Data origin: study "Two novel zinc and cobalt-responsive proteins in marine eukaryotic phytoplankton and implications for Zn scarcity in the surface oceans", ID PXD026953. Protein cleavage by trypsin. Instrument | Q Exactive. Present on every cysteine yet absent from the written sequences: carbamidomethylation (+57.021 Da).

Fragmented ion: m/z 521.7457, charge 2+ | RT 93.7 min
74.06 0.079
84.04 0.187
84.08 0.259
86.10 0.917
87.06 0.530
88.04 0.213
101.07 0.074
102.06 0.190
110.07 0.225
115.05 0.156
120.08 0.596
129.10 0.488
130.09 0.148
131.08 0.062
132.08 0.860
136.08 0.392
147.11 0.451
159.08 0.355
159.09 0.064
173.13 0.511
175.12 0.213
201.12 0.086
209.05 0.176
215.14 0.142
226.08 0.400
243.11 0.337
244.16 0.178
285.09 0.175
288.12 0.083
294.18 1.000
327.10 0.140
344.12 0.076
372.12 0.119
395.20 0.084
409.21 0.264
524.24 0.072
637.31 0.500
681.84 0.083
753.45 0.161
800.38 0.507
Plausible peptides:
1. NQYDLDFK (99%)
PTMs: none; Formula: C47H67N11O16; Calculated monoisotopic mass: 1041.4767 Da; Intensity explained: 63%; Bonds covered: 5 of 7; From protein: phosphopyruvate hydratase (ENO1, B8BZT5)
Explained peaks: 147.11: y1; 294.18: y2; 409.21: y3; 637.31: y5; 800.38: y6; 243.11: b2; 129.10: y1-H2O; 130.09: y1-NH3; 226.08: b2-NH3; 87.06: a1; 84.04: immonium Q-NH3; 84.08: immonium K-NH3; 86.10: immonium L/I; 88.04: immonium D; 101.07: immonium Q; 120.08: immonium F; 136.08: immonium Y